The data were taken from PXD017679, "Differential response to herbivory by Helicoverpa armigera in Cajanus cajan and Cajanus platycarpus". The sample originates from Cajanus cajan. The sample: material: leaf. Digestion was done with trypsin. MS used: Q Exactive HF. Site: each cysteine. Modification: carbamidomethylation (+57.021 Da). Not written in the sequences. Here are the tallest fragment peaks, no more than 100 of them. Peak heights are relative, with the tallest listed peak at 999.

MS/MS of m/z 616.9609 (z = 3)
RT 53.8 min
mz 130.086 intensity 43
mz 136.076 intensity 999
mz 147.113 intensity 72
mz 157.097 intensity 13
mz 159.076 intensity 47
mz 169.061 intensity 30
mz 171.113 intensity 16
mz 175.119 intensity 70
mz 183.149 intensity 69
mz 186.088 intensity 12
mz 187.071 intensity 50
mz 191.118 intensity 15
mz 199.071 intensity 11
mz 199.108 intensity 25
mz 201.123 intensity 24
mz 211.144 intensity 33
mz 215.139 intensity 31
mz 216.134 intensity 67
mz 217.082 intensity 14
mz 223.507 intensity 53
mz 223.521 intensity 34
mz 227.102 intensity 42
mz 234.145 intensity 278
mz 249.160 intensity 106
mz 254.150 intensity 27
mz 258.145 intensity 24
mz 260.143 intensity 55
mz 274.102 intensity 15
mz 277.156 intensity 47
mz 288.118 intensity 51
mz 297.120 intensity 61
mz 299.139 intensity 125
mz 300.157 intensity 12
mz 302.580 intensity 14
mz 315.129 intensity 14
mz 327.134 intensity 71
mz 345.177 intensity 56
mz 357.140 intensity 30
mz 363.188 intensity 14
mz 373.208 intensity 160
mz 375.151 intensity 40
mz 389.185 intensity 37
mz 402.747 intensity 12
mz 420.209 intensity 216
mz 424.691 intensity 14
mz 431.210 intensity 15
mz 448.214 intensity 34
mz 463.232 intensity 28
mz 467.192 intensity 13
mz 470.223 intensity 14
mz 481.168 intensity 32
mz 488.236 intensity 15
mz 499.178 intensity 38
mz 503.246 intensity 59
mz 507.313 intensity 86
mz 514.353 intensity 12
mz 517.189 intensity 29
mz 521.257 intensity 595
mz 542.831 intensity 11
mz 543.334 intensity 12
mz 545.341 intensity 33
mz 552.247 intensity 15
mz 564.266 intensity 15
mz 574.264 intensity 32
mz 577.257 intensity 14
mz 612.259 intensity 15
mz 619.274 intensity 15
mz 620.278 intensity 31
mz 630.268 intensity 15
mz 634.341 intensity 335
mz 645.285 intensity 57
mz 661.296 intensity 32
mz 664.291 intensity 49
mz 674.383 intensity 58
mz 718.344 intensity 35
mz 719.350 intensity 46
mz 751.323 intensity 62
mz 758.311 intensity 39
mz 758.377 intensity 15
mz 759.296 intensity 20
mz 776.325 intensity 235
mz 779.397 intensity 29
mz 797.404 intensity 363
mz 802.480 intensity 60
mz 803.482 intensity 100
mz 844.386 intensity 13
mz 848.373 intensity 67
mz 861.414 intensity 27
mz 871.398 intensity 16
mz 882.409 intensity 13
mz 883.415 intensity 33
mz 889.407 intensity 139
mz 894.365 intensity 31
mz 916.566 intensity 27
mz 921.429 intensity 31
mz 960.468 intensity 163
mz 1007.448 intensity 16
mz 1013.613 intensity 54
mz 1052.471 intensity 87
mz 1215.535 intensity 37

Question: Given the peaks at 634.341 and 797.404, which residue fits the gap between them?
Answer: The residue mass of tyrosine (Y) is 163.063, which matches the gap of 163.063.

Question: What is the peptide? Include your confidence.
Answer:
1. MKEGQSDIYYITGESK (prob. 0.99)

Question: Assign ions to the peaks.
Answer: 130.086 -> y1-NH3, 136.076 -> immonium Y, 147.113 -> y1, 159.076 -> internal TG, 169.061 -> internal EG-H2O, 186.088 -> internal GQ, 187.071 -> internal EG, 199.071 -> internal ES-H2O, 215.139 -> internal IT, 216.134 -> y2-H2O, 217.082 -> internal ES, 234.145 -> y2, 249.160 -> internal IY-CO, 258.145 -> internal KE, 260.143 -> b2, 274.102 -> internal GES, 277.156 -> internal IY, 288.118 -> internal TGE, 297.120 -> internal EGQ-H2O, 299.139 -> internal YY-CO, 315.129 -> internal EGQ, 327.134 -> internal YY, 345.177 -> y3-H2O, 363.188 -> y3, 375.151 -> internal TGES, 389.185 -> b3, 420.209 -> y4, 503.246 -> y5-H2O, 521.257 -> y5, 574.264 -> b5, 634.341 -> y6, 661.296 -> b6, 758.311 -> b7-H2O, 759.296 -> b7-NH3, 776.325 -> b7, 779.397 -> y7-H2O, 797.404 -> y7, 861.414 -> a8, 871.398 -> b8-H2O, 889.407 -> b8, 960.468 -> y8, 1052.471 -> b9, 1215.535 -> b10

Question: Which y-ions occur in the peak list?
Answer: y1, y2, y3, y4, y5, y6, y7 and y8.